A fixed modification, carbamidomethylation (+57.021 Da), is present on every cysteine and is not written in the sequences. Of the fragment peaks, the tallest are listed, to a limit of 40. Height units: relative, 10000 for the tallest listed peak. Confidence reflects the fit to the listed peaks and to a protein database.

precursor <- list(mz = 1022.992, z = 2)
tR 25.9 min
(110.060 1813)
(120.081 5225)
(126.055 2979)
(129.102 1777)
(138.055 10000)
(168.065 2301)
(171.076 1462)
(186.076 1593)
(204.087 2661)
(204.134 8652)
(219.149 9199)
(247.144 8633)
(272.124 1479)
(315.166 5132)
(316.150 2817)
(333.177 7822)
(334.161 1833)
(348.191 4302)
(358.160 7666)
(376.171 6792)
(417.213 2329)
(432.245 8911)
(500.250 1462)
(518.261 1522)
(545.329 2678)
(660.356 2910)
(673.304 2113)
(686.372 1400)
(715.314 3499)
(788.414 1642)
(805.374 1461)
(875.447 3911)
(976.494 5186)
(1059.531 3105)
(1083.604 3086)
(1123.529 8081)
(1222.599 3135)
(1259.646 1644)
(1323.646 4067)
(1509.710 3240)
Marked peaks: 219.149 [a2]; 432.245 [y4]; 204.134 [y2]; 247.144 [b2]; 1123.529 [y10]; 333.177 [y3]; 120.081 [imm. F]; 976.494 [y9]; 315.166 [y3-H2O]; 348.191 [b3]; 1323.646 [y12]; 875.447 [y8]; 1509.710 [y14]; 1222.599 [y11]; 1059.531 [y10-CH4SO]; 660.356 [y6]; 316.150 [y3-NH3]; 545.329 [y5]; 417.213 [b4-H2O]; 129.102 [y1-H2O]; 1259.646 [y12-CH4SO]; 788.414 [y7]; 518.261 [b5-H2O]; 805.374 [b8-H2O]
Candidate peptides:
- FVTSTGETVM(+15.99)TSQDIVEGK | 0.99
Share of listed intensity explained: 67%; Bonds covered: 14 of 18; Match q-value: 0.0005; Observed mass: 2043.969 Da; Residues whose order the peaks leave open: F1-V2, S4-T5, G6-E7, G18-K19

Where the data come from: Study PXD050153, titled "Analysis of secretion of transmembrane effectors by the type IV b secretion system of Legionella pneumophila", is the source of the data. Source organism: Legionella pneumophila. Cleavage enzyme: trypsin. Fragment spectra were generated by HCD and measured on Q Exactive.